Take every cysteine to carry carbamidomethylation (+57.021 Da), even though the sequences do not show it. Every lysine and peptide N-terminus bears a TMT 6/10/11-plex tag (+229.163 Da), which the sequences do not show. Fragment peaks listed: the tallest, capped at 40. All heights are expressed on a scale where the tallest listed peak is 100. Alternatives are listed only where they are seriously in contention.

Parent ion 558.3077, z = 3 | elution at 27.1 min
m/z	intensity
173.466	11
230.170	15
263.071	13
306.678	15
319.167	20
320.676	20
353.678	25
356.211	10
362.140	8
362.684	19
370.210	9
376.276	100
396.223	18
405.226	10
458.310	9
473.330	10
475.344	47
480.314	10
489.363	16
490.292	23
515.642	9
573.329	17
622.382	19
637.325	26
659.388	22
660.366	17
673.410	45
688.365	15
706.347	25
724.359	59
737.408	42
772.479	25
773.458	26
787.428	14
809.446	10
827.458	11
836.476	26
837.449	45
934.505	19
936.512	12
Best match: M(+31.99)LMSIVDM(+15.99)VK
Reliability: 65%
Alternatives: MLM(+31.99)SIVDM(+15.99)VK, probability 25%
Species: Chlamydomonas reinhardtii
Observed mass: 1671.901 Da
Interpreted peaks (best match): [(376.276, "y1"), (475.344, "y2"), (622.382, "y3"), (737.408, "y4"), (836.476, "y5"), (637.325, "b3"), (724.359, "b4"), (837.449, "b5"), (936.512, "b6"), (673.410, "y4-CH4SO"), (772.479, "y5-CH4SO"), (706.347, "b4-H2O"), (809.446, "a5"), (263.071, "internal-DM(+15.99)"), (362.140, "internal-VDM(+15.99)"), (230.170, "tag ion")]

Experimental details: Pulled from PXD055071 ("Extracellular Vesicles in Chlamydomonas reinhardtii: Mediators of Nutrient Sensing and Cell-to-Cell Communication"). Sample from Chlamydomonas reinhardtii. Protease used: trypsin. Spectra from Orbitrap Fusion, fragmentation method HCD.